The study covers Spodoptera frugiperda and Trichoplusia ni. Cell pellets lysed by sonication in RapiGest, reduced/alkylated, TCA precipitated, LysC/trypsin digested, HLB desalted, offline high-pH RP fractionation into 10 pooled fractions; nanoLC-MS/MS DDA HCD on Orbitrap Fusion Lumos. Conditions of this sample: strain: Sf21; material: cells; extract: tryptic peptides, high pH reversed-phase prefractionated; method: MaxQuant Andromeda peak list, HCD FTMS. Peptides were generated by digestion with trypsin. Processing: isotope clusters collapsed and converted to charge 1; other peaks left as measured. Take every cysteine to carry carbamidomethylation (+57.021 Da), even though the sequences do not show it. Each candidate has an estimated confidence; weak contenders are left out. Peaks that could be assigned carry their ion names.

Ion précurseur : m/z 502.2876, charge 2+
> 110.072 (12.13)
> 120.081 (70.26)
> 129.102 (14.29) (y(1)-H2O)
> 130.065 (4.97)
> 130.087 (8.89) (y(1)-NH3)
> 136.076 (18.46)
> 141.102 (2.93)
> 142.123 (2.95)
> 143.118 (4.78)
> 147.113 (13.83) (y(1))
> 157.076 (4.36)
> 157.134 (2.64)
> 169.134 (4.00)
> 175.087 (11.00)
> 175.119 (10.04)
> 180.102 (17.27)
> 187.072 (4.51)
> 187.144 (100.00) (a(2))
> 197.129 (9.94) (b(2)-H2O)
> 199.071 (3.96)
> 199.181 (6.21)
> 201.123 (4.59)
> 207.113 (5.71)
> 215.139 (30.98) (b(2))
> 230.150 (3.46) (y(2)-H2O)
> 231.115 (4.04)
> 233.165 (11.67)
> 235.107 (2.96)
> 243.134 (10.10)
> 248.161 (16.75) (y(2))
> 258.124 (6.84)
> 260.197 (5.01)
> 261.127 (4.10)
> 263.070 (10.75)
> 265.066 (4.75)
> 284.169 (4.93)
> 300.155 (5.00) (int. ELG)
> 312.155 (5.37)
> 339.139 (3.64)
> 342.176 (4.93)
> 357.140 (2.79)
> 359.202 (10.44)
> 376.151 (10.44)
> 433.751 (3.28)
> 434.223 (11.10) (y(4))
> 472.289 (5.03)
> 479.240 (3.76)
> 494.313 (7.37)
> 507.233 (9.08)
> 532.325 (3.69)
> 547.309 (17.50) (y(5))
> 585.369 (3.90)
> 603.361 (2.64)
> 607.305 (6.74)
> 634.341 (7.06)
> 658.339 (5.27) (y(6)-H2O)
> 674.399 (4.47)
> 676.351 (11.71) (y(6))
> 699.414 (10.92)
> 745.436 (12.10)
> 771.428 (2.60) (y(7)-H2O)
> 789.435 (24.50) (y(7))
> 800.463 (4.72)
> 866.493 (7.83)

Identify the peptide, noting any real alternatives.
TLLELGETK
Confidence in the match: confident